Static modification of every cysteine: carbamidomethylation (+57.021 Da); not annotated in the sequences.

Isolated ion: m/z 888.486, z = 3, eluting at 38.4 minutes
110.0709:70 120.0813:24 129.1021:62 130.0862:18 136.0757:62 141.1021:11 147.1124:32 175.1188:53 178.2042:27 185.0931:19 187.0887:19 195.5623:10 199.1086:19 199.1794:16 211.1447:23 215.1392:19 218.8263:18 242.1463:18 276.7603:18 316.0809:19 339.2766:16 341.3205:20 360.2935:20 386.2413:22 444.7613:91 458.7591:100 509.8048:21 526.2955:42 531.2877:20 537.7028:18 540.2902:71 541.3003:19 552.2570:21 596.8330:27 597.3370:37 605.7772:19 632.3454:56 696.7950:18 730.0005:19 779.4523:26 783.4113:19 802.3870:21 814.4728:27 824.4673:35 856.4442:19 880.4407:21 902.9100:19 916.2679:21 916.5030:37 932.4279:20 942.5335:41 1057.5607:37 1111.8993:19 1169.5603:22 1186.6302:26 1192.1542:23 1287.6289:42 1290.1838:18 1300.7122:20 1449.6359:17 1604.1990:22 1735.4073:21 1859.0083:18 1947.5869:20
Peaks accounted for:
y1 +R: 175.1188
y4 +LQD: 531.2877
y7 +GLI: 814.4728
y8 +Q: 942.5335
y9 +D: 1057.5607
b7: 779.4523
b8 +H: 916.5030
b8++: 458.7591
b9++ +Y: 540.2902
b10++ +L: 596.8330
b11++ +A: 632.3454
H immonium: 110.0709
Y immonium: 136.0757
b10++ isotope: 597.3370
ID: LRHLTTGHYLALTEDQGLILQDR
Confidence: 99%
Modified residues: none
Chemical formula: C117H191N35O36
Share of listed intensity explained: 36%
Bonds covered: 10 of 22
Precursor neutral mass: 2662.436 Da
Order not shown by the fragments: L1-G7, L12-E14, G17-I19, L20-D22

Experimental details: Sample details: run type: standard. Dissociation method: HCD. Source: synthetic peptides.